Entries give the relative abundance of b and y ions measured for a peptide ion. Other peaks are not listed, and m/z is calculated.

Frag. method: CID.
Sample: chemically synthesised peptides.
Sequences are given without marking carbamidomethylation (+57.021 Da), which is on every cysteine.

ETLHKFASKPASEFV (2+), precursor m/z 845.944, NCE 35
265.155 2 y2+
457.740 2 b8++
468.245 2 y9++
481.241 18 b4+
521.788 2 b9++
541.779 2 y10++
552.266 1 y5+
570.314 4 b10++
605.833 4 b11++
609.336 18 b5+
649.319 81 y6+
674.356 33 y12++
713.870 51 b13++
730.898 16 y13++
756.404 15 b6+
777.414 17 y7+
781.422 15 y14++
787.404 100 b14++
827.441 34 b7+
864.446 15 y8+
914.473 13 b8+
935.483 17 y9+
1042.568 38 b9+
1082.552 47 y10+
1139.621 18 b10+
1210.658 23 b11+
1297.690 2 b12+
1347.706 3 y12+

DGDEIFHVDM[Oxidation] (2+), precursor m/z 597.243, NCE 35
281.080 12 y2+
288.083 14 b3+
380.149 8 y3+
389.184 3 y6++
417.125 22 b4+
511.218 5 y8++
514.720 3 b9++
517.208 33 y4+
530.209 35 b5+
539.729 3 y9++
664.276 100 y5+
677.278 13 b6+
777.360 41 y6+
814.337 14 b7+
906.403 17 y7+
913.405 25 b8+
1021.430 4 y8+
1028.432 33 b9+

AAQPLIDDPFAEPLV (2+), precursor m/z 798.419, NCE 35
271.140 5 b3+
328.223 37 y3+
457.266 10 y4+
481.277 11 b5+
528.303 4 y5+
594.361 99 b6+
675.371 11 y6+
709.388 21 b7+
772.424 24 y7+
824.415 14 b8+
887.451 20 y8+
1002.478 100 y9+
1068.536 10 b10+
1115.562 12 y10+
1139.573 19 b11+
1268.616 78 b12+
1325.699 24 y12+

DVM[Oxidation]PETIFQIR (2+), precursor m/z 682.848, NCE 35
288.203 2 y2+
362.138 23 b3+
416.262 3 y3+
502.282 3 y8++
563.330 13 y4+
575.800 63 y9++
588.233 2 b5+
625.334 3 y10++
676.414 4 y5+
777.462 4 y6+
802.365 7 b7+
906.504 1 y7+
949.434 2 b8+
1003.557 100 y8+
1077.492 2 b9+
1150.593 2 y9+
1190.576 3 b10+

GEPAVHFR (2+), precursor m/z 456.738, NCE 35
187.071 2 b2+
322.187 2 y2+
355.161 1 b4+
363.706 100 y6++
558.315 3 y4+
591.289 1 b6+
629.352 2 y5+
726.405 11 y6+

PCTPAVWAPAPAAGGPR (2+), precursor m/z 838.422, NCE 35
258.091 4 b2+
359.138 14 b3+
386.215 1 y4+
457.252 3 y5+
525.778 3 y11++
527.228 7 b5+
528.289 2 y6+
575.312 1 y12++
625.342 11 y7+
626.297 29 b6+
659.357 6 y14++
696.379 3 y8+
709.881 11 y15++
789.896 1 y16++
793.432 100 y9+
812.376 23 b7+
864.469 55 y10+
883.413 31 b8+
980.466 2 b9+
1050.548 75 y11+
1051.503 58 b10+
1149.616 12 y12+
1219.593 1 b12+
1220.653 4 y13+
1290.630 3 b13+
1317.706 35 y14+
1418.754 8 y15+

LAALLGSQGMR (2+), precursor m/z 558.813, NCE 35
175.119 8 y1+
185.128 8 b2+
256.166 15 b3+
289.639 1 y5++
306.159 5 y2+
318.150 2 y6++
363.181 12 y3+
369.250 28 b4+
374.692 4 y7++
431.234 4 y8++
466.753 9 y9++
482.334 53 b5+
491.239 9 y4+
502.271 11 y10++
539.355 17 b6+
578.271 17 y5+
626.387 6 b7+
635.293 100 y6+
748.377 47 y7+
754.446 8 b8+
811.467 4 b9+
861.461 8 y8+
932.498 9 y9+
942.508 6 b10+
1003.535 2 y10+

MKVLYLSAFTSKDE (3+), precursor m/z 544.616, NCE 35
263.087 9 y2+
363.669 45 y6++
374.725 9 b6++
391.182 27 y3+
418.241 18 b7++
442.703 18 y8++
453.760 45 b8++
472.295 18 b4+
478.214 64 y4+
499.245 18 y9++
527.294 73 b9++
577.818 55 b10++
579.262 100 y5+
580.777 36 y10++
621.334 9 b11++
635.359 9 b5+
637.319 18 y11++
685.381 55 b12++
686.853 18 y12++
726.330 73 y6+
742.895 82 b13++
748.443 27 b6+
835.475 18 b7+
906.512 18 b8+

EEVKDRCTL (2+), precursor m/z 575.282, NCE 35
259.092 6 b2+
396.705 11 y6++
446.239 100 y7++
509.735 33 b8++
510.761 28 y8++
549.281 44 y4+
601.283 11 b5+
664.308 33 y5+
792.403 22 y6+
891.472 17 y7+

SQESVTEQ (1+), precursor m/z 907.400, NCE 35
345.140 10 b3+
377.167 6 y3+
432.173 5 b4+
476.235 5 y4+
531.241 23 b5+
563.267 14 y5+
632.289 21 b6+
692.310 18 y6+
761.331 100 b7+
820.368 5 y7+

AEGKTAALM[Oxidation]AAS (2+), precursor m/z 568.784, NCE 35
201.087 2 b2+
248.124 2 y3+
315.166 1 b7++
386.203 2 b4+
395.159 13 y4+
440.234 1 y9++
445.226 8 b9++
468.745 3 y10++
480.745 38 b10++
487.251 3 b5+
508.244 9 y5+
516.263 100 b11++
533.266 3 y11++
558.288 8 b6+
579.281 2 y6+
629.325 12 b7+
650.318 1 y7+
742.409 20 b8+
751.365 2 y8+
889.445 12 b9+
936.482 8 y10+
960.482 8 b10+

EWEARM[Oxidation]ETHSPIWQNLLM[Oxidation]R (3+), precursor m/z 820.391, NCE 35
435.238 7 y3+
525.221 7 b8++
548.323 7 y4+
593.824 48 y9++
637.340 100 y10++
662.365 26 y5+
672.310 15 b5+
685.793 15 b11++
705.869 15 y11++
742.335 41 b12++
756.393 78 y12++
790.424 52 y6+
835.375 11 b13++
894.432 7 y14++
899.404 33 b14++
948.388 33 b7+
956.426 11 b15++
972.483 7 y15++
976.503 44 y7+
1008.001 7 y16++
1012.968 19 b16++
1049.436 19 b8+
1069.510 15 b17++
1072.522 7 y17++
1089.587 11 y8+
1143.028 11 b18++
1165.562 7 y18++
1186.640 93 y9+
1273.672 41 y10+